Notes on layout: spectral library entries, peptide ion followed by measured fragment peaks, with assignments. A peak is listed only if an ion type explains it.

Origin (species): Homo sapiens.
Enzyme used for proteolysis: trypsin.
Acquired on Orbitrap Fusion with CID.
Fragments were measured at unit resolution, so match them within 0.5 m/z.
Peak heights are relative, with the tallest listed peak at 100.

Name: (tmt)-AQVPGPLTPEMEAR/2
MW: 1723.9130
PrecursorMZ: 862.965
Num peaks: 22
246.12 1 y2
301.26 7 b1
401.28 4 a2
429.30 30 b2
430.48 3 b2 isotope
500.36 17 a3
506.18 4 y4
528.37 30 b3
529.42 3 b3 isotope
682.27 3 b5
732.38 9 y6
816.41 2 y7-NH3
833.33 7 y7
853.92 11 precursor-H2O++
892.47 4 b7
1100.50 5 y10
1197.69 100 y11
1407.64 3 y13-NH3
1424.67 4 y13
1479.75 7 b12
1480.69 1 b12 isotope
1550.87 2 b13
Probability correct: 99%

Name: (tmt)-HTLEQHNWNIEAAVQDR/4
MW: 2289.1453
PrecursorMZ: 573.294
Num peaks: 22
259.18 3 y4++
394.89 2 y7++
418.23 19 y3
419.19 5 y3 isotope
464.18 28 b9+++
501.90 33 b10+++
517.29 23 y4
518.37 5 y4 isotope
544.88 100 b11+++
553.37 6 a3
588.28 18 y5
589.40 6 y5 isotope
625.35 10 b14+++
638.48 5 b8++
659.31 28 y6
660.35 7 y6 isotope
695.63 60 b9++
752.24 38 b10++
788.23 13 y7
789.30 6 y7 isotope
852.11 25 b12++
887.39 18 b13++
Probability correct: 99%

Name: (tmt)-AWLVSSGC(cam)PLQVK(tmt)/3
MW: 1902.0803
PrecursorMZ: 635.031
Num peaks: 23
376.29 63 y1
377.26 10 y1 isotope
407.43 57 y5++
456.88 16 b7-H2O++
475.36 53 y2
476.40 7 y2 isotope
487.46 13 y6++
515.73 7 y7++
545.70 14 b8++
559.24 15 y8++
585.42 11 b9-H2O++ or y3-H2O
594.50 15 b9++ or y9-NH3++
603.32 40 y3
604.49 13 y3 isotope
650.84 25 b10++
699.37 34 b4
700.34 9 b4 isotope
714.78 16 b11++
716.40 51 y4
764.70 100 b12++
786.43 11 b5
813.38 29 y5
814.56 7 y5 isotope
Probability correct: 99%